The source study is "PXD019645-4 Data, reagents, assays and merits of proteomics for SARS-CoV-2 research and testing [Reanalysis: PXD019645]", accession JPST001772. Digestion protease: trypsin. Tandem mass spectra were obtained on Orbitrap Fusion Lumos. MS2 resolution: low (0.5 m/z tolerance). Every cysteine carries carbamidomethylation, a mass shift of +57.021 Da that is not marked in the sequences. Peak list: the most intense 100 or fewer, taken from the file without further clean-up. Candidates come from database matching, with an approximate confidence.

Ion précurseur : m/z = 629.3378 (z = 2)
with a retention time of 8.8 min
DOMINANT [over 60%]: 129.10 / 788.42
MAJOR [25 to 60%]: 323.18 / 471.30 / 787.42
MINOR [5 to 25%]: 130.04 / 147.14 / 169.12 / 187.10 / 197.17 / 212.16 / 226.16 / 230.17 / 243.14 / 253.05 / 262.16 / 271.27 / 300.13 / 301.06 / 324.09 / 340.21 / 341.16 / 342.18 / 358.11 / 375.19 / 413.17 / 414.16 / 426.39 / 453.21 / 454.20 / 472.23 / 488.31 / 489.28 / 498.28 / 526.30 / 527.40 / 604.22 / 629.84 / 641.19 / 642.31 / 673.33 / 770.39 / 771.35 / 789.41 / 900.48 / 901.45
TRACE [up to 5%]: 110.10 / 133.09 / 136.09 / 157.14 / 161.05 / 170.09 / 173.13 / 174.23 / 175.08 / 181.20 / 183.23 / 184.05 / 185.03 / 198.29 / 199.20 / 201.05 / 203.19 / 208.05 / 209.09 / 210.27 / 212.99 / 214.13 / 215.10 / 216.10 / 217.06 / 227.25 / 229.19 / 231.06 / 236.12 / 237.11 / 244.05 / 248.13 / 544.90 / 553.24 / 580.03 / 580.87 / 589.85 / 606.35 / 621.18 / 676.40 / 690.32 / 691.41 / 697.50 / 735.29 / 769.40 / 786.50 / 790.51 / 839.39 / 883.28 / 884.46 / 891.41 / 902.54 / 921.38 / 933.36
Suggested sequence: DNKIPSDLLDK
Reliability: confident
Mods: none | Molecular formula: C54H92N14O20 | Intensity explained: 34% | Order not shown by the fragments: D1-N2, S6-D7
Ions assigned: y1-H2O 129.10, y1 147.14, b2-H2O 212.16, b2 230.17, y2 262.16, b3-H2O 340.21, b3-NH3 341.16, b3 358.11, y3 375.19, b4-H2O 453.21, b4-NH3 454.20, b4 471.30, y4 488.31, y6-NH3 673.33, y6 690.32, y7-H2O 769.40, y7 787.42, y8 900.48